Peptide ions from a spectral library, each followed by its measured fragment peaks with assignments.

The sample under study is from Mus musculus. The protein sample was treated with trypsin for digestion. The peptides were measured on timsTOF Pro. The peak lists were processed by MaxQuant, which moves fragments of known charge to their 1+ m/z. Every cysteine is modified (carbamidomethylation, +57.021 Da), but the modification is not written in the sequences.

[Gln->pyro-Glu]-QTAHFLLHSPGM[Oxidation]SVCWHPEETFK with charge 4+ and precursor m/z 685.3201
421.1837 10 b(4)
451.7531 5
457.1915 6 internal-PEET
465.7480 8
495.7609 9
567.2645 4
568.2512 16 b(5)
598.3347 4
604.2615 8 internal-PEETF
653.3181 8 y(5)
680.8145 14 precursor-H2O(4+)
681.3353 31 b(6)
750.3657 64 y(6)
780.3592 7
793.4327 17
794.4197 35 b(7)
812.3521 5 y(13)(2+)
887.4223 20 y(7)
903.4804 6 a(8)
903.4907 10
931.4794 26 b(8)
943.3912 5
973.3840 5
1018.5123 46 b(9)
1233.5234 5
1233.5387 8 y(9)
1351.6475 7
1361.1281 21
1371.5475 29
1388.6481 7 b(13)-H2O
1405.6481 8
1458.7697 4
1505.7186 9 b(14)
1574.7386 5
1624.6870 4
1656.7452 24 y(14)-CH4SO
1659.7515 5
1664.7632 5
1720.7393 46 y(14)
1723.7656 8
1790.9762 5
1807.7740 28 y(15)
1882.8405 5
1944.8278 5 y(16)
1960.8986 18
1987.8838 6
2007.1907 5
2038.0389 12
2057.5259 5
2293.2896 5
2318.0850 8 y(19)
2343.0295 13
2426.0698 6
2428.0784 8
2444.0918 6
2590.5308 4
2629.2271 5
2636.2583 4
2655.2458 15
2673.2500 23
2726.1289 5
2735.3064 6
2737.2539 62
2739.2539 100
Assignment confidence: confident

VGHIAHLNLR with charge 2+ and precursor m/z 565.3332
221.1401 2
251.1491 4 internal-HI
276.1465 3 b(3)-H2O
294.1554 23 b(3)
304.1761 3
308.1681 2 b(6)(2+)
322.1886 2 internal-HIA
356.1694 1
379.2146 1
379.2429 5 a(4)
389.1941 2
402.2433 3 y(3)
407.2392 14 b(4)
419.7607 2
435.2650 3
450.2821 2 a(5)
459.2432 3 internal-HIAH
471.2809 2
477.0596 3
478.2770 7 b(5)
484.2804 2
498.2943 7
515.3299 12 y(4)
517.3018 3
544.2611 2
547.8066 3
547.8541 3
548.4255 2
549.3173 5
554.9488 2
556.4334 2
606.3004 2
616.3370 2
633.1510 3
635.3572 4 y(5)-NH3
649.9836 3
652.3875 44 y(5)
670.3577 2
696.3148 2
699.5978 2
706.4025 2 y(6)-NH3
714.3542 2
723.4240 100 y(6)
732.3845 2
733.4276 1
745.3646 2
747.8426 1
764.8592 1
819.4951 4
836.5073 48 y(7)
842.4641 3 b(8)
846.4977 4
927.8072 2
973.5657 30 y(8)
996.5453 4
1007.5934 2
1030.5876 23 y(9)
1032.5817 2
1064.5675 3
1086.1941 2
1088.1824 1
1111.6421 11
1129.6562 93 precursor
1131.5938 4
Assignment confidence: confident

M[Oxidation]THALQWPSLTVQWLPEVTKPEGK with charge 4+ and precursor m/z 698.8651
315.1451 8 internal-QW
371.1652 5
381.2107 9
386.1472 6 b(3)
428.2279 5 internal-LQW
430.2273 17 y(4)
457.1863 7 b(4)
486.2443 5
555.3133 17 internal-PEVTK
570.2690 15 b(5)
587.2988 6
608.3340 5
610.3336 5
627.3511 5
659.3669 11 y(6)
673.3354 7
680.3161 6 b(6)-H2O
750.3187 9
751.3155 21
755.3542 6
758.4372 13 y(7)
761.8635 7
783.4327 6
794.4176 6
812.4326 9
841.3846 5
856.4058 18 a(7)
863.4138 5
874.4811 5
884.4047 50 b(7)
887.4778 5 y(8)
981.4573 6 b(8)
984.5326 100 y(9)
991.4522 7
1027.4913 6
1068.4888 9 b(9)
1123.5089 6
1250.6890 7
1254.6759 8
1264.6093 14 b(11)-H2O
1282.6261 7 b(11)
1283.6971 8 y(11)
1284.6174 6
1377.7163 6
1393.7352 17 y(12)-H2O
1396.2445 19
1411.7520 6 y(12)
1491.7289 9 b(13)-H2O
1510.8186 7 y(13)
1563.7686 18
1612.8783 18
1670.9053 6
1675.8374 9
1724.9569 9 y(15)
1764.8792 6
1803.9126 7
1811.9779 10 y(16)
1891.9235 22
1892.0332 5
1909.0406 47 y(17)
1961.0436 5
2094.1267 6
2096.5942 12
2590.2107 8
Assignment confidence: confident